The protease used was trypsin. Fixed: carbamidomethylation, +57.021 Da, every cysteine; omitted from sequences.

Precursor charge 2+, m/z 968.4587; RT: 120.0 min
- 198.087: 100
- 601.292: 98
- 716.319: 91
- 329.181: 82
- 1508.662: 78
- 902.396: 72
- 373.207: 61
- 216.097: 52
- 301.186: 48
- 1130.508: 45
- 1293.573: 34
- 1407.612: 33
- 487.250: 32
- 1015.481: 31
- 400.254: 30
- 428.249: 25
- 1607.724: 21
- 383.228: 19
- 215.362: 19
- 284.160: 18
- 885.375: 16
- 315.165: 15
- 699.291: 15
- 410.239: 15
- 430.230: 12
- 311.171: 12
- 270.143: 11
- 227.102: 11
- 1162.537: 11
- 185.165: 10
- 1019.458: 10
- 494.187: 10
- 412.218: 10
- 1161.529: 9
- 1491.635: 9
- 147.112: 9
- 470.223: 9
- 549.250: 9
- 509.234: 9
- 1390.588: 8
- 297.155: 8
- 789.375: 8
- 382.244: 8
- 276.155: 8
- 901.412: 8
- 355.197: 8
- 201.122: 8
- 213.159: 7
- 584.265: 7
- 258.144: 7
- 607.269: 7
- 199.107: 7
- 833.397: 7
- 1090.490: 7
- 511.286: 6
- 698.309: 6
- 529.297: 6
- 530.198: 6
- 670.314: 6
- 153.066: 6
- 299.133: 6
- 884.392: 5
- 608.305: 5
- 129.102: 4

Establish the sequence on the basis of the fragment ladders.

Precursor record: m/z 968.4587 | charge 2+ | neutral mass 1934.903 Da.

y ladder as read from the C-terminus, with water plus a proton (19.018) as the base:
y1 147.112: +128.094 = K
y2 276.155: +129.043 = E
y3 373.207: +97.052 = P
y4 487.250: +114.043 = N
y5 601.292: +114.042 = N
y6 716.319: +115.027 = maybe D
y7 902.396: +186.077 = W
y8 1015.481: +113.085 = L/I
y9 1130.508: +115.027 = D
y10 1293.573: +163.065 = Y
y11 1407.612: +114.039 = N
y12 1508.662: +101.050 = T
y13 1607.724: +99.062 = V
From the final y ion to the full peptide (MH+): 328.19 = a stretch that the mass alone does not identify

b ladder as read from the N-terminus, with a proton (1.007) as the base:
b(n) 216.097: +215.090 = a gap, perhaps N + T, or Q + S
b(n) 329.181: +113.084 = L/I
b(n) 428.249: +99.068 = V
b(n) 529.297: +101.048 = T

What the steps support is [gap 215.090]LVTNYDLW[gap 115.027]NNPEK; they leave the rest open. Leu and Ile weigh the same, so both are written L.

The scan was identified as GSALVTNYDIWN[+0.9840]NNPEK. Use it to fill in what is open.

215.090: GSA, 215.091 by calculation
115.027: N[+0.9840], 115.027 by calculation
Whole peptide: calculated 1934.901 Da, measured 1934.903.

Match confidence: highly likely
Ions assigned: 198.087 = b3-18, 601.292 = y5, 716.319 = y6, 329.181 = b4, 1508.662 = y12, 902.396 = y7, 373.207 = y3, 216.097 = b3, 301.186 = a4, 1130.508 = y9, 1293.573 = y10, 1407.612 = y11, 487.250 = y4, 1015.481 = y8, 400.254 = a5, 428.249 = b5, 1607.724 = y13, 885.375 = y7-17, 315.165 = int. VTN, 699.291 = y6-17, 410.239 = b5-18, 311.171 = b4-18, 227.102 = int. PE, 185.165 = int. LV-28, 494.187 = int. TNYD, 1491.635 = y12-17, 147.112 = y1, 470.223 = y4-17, 1390.588 = y11-17, 297.155 = int. VTN-18, 789.375 = b8-17, 276.155 = y2, 355.197 = y3-18, 201.122 = int. VT, 213.159 = int. LV, 584.265 = y5-17, 258.144 = y2-18, 199.107 = int. PE-28, 511.286 = b6-18, 698.309 = y6-18, 529.297 = b6, 530.198 = int. WN[+0.9840]NN, 884.392 = y7-18, 129.102 = y1-18